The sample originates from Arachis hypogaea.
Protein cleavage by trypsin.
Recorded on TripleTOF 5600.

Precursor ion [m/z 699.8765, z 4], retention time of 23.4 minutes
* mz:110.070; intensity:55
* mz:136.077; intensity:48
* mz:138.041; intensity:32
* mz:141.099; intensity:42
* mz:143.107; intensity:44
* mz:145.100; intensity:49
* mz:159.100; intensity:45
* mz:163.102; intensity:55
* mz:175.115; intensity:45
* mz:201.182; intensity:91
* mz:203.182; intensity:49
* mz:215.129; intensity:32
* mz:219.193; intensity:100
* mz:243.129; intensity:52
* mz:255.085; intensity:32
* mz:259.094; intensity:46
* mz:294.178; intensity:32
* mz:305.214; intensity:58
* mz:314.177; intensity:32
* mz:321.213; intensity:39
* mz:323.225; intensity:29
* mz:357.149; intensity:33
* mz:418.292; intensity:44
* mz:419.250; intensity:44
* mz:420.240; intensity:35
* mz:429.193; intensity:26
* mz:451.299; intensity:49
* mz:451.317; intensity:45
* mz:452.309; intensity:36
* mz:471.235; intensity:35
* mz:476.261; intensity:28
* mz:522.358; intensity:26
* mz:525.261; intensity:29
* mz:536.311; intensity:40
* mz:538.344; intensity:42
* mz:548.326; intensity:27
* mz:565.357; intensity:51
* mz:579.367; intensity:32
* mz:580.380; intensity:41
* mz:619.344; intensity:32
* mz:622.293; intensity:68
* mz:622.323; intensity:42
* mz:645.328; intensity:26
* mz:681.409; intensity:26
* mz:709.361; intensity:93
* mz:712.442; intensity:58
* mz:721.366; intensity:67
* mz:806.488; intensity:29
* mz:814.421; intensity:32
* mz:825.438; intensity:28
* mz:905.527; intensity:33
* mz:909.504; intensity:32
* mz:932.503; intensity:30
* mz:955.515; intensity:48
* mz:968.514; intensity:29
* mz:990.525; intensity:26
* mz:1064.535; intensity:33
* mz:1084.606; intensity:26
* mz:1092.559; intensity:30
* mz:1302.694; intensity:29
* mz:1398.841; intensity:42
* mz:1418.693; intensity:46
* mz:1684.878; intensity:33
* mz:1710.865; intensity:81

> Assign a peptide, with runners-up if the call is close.
1. [+304.2054]-DSDVPHHPLDPLTVQEFNK[+304.2054] (prob. 99%)

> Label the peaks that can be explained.
110.070: imm H
305.214: cleaved tag
420.240: b1+
451.317: y1+
476.261: y5-H2O++
536.311: internal PLDPL
548.326: y2-NH3+
565.357: y2+
622.293: b3+
709.361: b10++
712.442: y3+
721.366: b4+
814.421: b12++
1064.535: a7+
1092.559: b7+
1302.694: b9+
1710.865: b13-H2O+

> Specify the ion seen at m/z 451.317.
The ion at m/z 451.317 is y1+, corresponding to the last residue (K), charge 1+.